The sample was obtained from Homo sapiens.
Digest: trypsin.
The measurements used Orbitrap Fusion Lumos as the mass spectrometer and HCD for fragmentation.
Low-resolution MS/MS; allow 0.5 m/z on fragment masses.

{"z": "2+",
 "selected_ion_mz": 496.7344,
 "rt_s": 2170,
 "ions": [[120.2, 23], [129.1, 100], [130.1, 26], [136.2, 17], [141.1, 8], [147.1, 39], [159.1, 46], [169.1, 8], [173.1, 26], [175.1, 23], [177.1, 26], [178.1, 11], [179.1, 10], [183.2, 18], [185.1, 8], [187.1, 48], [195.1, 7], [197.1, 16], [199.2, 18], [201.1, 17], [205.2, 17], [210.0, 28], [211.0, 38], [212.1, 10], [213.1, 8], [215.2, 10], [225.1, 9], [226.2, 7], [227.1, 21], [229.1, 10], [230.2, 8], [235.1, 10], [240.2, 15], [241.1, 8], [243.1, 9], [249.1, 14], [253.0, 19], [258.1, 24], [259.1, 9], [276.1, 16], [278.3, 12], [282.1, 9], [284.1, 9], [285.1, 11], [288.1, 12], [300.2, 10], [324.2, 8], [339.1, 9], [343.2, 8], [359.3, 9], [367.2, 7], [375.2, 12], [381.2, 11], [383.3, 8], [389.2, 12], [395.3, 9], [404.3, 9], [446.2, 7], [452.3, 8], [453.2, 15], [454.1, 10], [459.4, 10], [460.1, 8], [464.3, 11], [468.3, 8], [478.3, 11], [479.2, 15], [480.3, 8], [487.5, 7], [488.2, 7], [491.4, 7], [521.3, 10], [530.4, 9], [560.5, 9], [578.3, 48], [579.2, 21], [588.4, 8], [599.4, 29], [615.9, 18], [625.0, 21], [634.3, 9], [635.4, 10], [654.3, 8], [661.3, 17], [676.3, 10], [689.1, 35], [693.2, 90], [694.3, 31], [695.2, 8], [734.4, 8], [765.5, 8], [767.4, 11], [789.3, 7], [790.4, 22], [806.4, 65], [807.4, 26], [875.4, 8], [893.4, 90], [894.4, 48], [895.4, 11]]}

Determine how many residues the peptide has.
Number of residues: 8.

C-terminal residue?
Arginine, R.

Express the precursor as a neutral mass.
Take the m/z, subtract 1.00728, multiply what remains by 2, and you get 991.454 Da.

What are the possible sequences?
VSIDNWCR (near certain)

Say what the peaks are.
[(169.1, "b2-H2O+"), (175.1, "y1+"), (187.1, "b2+"), (278.3, "y2+"), (282.1, "b3-H2O+"), (300.2, "b3+"), (446.2, "y3-H2O+"), (464.3, "y3+"), (578.3, "y4+"), (579.2, "y4+ isotope"), (693.2, "y5+"), (694.3, "y5+ isotope"), (789.3, "y6-NH3+"), (806.4, "y6+"), (807.4, "y6+ isotope"), (875.4, "y7-H2O+"), (893.4, "y7+"), (894.4, "y7+ isotope")]

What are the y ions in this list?
y1, y2, y3, y4, y5, y6 and y7.

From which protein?
Amyloid beta precursor like protein 2 (APLP2, Q06481), residues 110 to 117.

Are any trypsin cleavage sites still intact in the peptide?
There are none.

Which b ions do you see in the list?
b2 and b3.